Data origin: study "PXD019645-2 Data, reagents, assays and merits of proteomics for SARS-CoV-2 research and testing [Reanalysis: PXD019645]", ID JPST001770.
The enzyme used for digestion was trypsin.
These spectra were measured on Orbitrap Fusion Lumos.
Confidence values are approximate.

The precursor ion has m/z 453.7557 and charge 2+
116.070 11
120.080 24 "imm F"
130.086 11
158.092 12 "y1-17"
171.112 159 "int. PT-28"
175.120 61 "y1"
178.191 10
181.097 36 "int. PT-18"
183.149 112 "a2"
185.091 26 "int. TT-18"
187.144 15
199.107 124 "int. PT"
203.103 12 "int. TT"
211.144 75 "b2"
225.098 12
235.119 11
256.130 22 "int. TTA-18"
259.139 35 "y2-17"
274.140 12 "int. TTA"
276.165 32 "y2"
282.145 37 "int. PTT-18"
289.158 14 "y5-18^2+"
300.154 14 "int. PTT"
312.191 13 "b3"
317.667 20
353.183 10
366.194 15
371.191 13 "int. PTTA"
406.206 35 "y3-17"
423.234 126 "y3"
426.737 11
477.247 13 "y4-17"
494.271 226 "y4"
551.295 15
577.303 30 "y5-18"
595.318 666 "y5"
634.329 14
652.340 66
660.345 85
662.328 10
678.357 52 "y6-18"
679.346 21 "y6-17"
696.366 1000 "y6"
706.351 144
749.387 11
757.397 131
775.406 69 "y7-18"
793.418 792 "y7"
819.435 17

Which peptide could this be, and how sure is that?
LPTTAFTR
Estimated confidence: 99%

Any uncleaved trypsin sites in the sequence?
Missed sites: 0.

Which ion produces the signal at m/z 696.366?
The peak at m/z 696.366 is y6: the last 6 residues (TTAFTR), charge 1+.